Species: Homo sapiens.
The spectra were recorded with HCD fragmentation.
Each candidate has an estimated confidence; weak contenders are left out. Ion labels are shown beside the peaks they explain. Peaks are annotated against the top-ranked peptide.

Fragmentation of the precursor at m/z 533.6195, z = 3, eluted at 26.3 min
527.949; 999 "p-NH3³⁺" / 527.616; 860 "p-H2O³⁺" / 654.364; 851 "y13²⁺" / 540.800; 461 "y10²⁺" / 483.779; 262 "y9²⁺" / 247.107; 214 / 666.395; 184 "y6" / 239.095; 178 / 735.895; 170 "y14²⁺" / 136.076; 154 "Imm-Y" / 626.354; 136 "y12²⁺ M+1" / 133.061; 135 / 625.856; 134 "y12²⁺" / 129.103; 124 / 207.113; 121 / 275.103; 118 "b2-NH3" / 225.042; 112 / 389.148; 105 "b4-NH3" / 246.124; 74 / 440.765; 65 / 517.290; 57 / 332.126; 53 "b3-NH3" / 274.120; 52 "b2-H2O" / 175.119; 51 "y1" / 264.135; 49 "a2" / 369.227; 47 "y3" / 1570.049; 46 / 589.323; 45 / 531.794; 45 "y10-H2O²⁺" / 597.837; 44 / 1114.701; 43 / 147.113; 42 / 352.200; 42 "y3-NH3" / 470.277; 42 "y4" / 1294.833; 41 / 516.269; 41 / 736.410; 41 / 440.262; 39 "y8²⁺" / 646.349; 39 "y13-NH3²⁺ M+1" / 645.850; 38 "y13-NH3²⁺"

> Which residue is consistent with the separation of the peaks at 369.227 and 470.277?
Taking the difference yields 101.050, in agreement with threonine (T), residue mass 101.048.

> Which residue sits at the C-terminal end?
It is arginine (R).

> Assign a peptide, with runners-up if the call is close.
QYGGLNSGRPVTPPR [near certain, 99%]

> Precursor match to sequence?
+2.6 ppm, based on a calculated m/z of 533.6181.